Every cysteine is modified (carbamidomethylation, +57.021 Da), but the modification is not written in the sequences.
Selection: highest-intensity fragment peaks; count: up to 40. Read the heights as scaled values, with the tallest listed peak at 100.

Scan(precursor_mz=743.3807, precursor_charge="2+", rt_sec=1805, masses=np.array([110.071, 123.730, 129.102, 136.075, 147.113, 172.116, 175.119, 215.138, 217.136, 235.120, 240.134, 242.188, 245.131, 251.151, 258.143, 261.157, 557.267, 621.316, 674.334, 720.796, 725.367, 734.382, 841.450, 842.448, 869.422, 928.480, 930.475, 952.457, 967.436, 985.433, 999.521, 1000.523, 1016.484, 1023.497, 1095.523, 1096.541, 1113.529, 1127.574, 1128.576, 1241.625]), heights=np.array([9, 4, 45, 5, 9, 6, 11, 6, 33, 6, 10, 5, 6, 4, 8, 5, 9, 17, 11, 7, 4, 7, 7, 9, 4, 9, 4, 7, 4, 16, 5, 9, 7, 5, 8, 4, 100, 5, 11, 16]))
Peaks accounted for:
mz,ion
147.11,y1
869.42,y7
1016.48,y8
1113.53,y9
557.27,y9(2+)
1241.63,y10
621.32,y10(2+)
245.13,b2
129.10,y1-18
1095.52,y9-18
217.14,a2
734.38,p-18(2+)
110.07,H immonium
Peptide: MIKPFFHSLSEK with a sodium ion in place of a proton (+21.982 Da) (unlocalised), probability 40%

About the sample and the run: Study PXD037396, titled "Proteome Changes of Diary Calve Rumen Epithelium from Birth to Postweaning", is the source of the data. Species of origin: Bos taurus. Sample details: strain: Holstein; material: rumen epithelium. Digestion protease: trypsin. These are HCD spectra acquired on Q Exactive HF.